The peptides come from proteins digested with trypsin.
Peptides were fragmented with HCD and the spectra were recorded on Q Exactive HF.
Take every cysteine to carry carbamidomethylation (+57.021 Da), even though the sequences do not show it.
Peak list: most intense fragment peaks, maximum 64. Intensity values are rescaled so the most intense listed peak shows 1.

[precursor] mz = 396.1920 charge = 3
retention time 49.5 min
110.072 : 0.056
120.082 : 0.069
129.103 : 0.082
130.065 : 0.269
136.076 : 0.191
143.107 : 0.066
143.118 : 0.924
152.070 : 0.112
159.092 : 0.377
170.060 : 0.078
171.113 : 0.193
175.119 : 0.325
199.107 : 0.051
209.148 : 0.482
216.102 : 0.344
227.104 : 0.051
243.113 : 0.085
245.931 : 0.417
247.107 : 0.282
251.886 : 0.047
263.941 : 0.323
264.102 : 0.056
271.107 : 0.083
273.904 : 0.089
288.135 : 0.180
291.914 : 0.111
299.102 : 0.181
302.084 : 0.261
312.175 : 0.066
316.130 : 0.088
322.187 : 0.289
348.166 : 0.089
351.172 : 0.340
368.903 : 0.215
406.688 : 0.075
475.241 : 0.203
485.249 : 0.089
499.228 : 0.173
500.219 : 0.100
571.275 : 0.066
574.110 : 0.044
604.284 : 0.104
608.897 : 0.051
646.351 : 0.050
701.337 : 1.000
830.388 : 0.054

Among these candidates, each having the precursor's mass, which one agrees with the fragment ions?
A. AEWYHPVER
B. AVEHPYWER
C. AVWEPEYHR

C, AVWEPEYHR. b and y ions matched to peaks: 1 for A, 2 for B and 7 for C.

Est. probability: 99%
Fragment matches: 175.119 y1, 312.175 y2, 475.241 y3, 604.284 y4, 701.337 y5, 351.172 y5^2, 171.113 b2, 406.688 y6-H2O^2, 500.219 y7-NH3^2, 143.118 a2, 199.107 int EP-CO, 227.104 int EP, 288.135 int WE-CO, 316.130 int WE, 110.072 immonium H, 136.076 immonium Y, 159.092 immonium W